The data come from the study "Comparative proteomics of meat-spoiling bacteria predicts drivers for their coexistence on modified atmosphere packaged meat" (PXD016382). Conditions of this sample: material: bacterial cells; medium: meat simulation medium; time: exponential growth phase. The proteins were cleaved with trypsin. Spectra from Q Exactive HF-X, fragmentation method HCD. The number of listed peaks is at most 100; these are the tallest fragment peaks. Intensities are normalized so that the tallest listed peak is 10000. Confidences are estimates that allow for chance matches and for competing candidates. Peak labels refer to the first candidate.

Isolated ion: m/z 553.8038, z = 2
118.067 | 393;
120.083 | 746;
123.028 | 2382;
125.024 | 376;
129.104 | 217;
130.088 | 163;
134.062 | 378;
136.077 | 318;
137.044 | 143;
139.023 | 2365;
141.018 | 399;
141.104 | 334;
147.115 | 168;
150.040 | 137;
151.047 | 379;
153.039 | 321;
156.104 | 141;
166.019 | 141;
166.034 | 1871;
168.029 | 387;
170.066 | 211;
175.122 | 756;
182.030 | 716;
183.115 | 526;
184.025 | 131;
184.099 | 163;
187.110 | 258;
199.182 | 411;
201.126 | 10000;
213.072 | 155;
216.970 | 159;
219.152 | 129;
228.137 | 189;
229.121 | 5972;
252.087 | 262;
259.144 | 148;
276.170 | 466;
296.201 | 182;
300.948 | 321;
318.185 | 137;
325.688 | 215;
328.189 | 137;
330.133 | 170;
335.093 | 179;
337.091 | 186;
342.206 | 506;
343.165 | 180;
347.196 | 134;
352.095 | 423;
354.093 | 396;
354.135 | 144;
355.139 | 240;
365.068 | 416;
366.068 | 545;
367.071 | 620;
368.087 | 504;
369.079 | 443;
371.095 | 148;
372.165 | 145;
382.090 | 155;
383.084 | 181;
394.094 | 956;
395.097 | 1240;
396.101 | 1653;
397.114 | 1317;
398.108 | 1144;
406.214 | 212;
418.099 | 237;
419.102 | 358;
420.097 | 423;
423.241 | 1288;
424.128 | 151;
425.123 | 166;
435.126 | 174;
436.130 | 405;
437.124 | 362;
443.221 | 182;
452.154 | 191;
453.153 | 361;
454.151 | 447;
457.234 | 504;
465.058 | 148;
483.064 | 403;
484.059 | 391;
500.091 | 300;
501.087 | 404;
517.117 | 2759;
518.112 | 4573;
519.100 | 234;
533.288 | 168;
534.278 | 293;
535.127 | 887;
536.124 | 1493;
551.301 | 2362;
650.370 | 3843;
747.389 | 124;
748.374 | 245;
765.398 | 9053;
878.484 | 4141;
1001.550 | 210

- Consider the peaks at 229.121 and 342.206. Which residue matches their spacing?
  Delta = 113.085; match: leucine or isoleucine (L/I) (residue mass 113.084).

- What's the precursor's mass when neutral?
  1105.593 Da, obtained as 2 × (m/z − 1.00728).

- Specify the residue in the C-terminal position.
  Arginine, R.

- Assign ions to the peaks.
  120.08	immonium F
175.12	y1
201.13	a2
228.14	VQ internal
229.12	b2
259.14	y2-NH3
276.17	y2
325.69	y5++
328.19	IDV internal
342.21	b3
343.17	DVQ internal
406.21	y3-NH3
423.24	y3
457.23	b4
533.29	y4-H2O
534.28	y4-NH3
551.30	y4
650.37	y5
747.39	y6-H2O
748.37	y6-NH3
765.40	y6
878.48	y7

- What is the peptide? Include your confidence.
  DLIDVQFTR (prob. 99%)

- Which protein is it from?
  UvrABC system protein B (uvrB, A0AB35FXK9, Leuconostoc gelidum), residues 180 to 188 (not unique: other genes encoding it, 1).

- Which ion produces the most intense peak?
  Ion: a2. m/z: 201.126. Corresponds to the first 2 residues (DL), charge 1+, minus CO.

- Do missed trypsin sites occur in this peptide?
  The peptide contains none.

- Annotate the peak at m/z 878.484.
  m/z 878.484, ion y7, the last 7 residues (IDVQFTR), charge 1+.